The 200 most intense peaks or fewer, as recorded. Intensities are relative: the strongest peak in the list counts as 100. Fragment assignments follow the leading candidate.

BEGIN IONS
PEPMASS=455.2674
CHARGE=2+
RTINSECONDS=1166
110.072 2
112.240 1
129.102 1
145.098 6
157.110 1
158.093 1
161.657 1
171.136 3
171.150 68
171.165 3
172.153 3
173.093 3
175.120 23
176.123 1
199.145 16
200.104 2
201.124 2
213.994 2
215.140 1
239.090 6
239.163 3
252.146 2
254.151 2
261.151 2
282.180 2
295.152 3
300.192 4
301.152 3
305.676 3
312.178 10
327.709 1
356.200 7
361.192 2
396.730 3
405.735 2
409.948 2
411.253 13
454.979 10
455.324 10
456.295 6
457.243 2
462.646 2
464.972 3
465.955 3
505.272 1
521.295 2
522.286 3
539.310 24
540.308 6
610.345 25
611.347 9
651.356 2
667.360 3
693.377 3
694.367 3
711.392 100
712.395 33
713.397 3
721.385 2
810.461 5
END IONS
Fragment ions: 110.07 = immonium H; 145.10 = int. TA-CO; 157.11 = y1-H2O; 158.09 = y1-NH3; 171.15 = a2; 172.15 = a2 iso1; 173.09 = int. TA; 175.12 = y1; 176.12 = y1 iso1; 199.15 = b2; 200.10 = int. AQ; 201.12 = int. VT; 282.18 = b3-H2O; 295.15 = y2-NH3; 300.19 = b3; 301.15 = int. TAQ; 305.68 = y5++; 312.18 = y2; 356.20 = y6++; 396.73 = y7-H2O++; 405.74 = y7++; 411.25 = y3; 521.30 = y4-H2O; 522.29 = y4-NH3; 539.31 = y4; 540.31 = y4 iso1; 610.35 = y5; 611.35 = y5 iso1; 693.38 = y6-H2O; 694.37 = y6-NH3; 711.39 = y6; 712.40 = y6 iso1; 713.40 = y6 iso2; 810.46 = y7
Suggested sequence: VVTAQVHR
Reliability: 99%
Runners-up: none
Precursor mass error: +1.2 ppm
Share of listed intensity explained: 84%
Backbone bonds with an ion: 7 of 7
Organism: Homo sapiens
Neutral mass: 908.520 Da
Order taken from the database: none

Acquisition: Material from Homo sapiens was analysed. The sample was digested using trypsin. Fragmentation mode: HCD.